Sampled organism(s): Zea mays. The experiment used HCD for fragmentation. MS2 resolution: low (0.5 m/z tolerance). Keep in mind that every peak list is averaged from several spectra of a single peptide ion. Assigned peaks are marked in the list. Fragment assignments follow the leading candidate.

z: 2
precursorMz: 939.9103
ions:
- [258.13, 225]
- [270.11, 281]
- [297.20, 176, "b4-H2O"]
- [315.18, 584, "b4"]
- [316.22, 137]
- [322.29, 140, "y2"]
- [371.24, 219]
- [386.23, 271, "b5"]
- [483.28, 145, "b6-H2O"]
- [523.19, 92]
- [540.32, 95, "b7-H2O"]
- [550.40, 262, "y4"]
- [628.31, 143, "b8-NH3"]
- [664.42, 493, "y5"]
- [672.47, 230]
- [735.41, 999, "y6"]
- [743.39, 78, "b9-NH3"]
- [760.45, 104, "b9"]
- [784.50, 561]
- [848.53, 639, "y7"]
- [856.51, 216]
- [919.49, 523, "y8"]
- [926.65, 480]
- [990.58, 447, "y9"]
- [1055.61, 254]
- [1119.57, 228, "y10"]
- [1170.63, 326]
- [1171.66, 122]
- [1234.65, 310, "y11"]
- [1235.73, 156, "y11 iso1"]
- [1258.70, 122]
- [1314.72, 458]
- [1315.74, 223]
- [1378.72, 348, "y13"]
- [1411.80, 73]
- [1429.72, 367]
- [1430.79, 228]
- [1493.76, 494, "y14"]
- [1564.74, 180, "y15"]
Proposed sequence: DGAAADGSDEAALANDIM[Oxidation]R
Conf.: 99%
Competing matches: -
Mods: oxidation on M18 | Chemical formula: C73H119N23O33S | Explained intensity: 60% | Backbone bonds with an ion: 12 of 18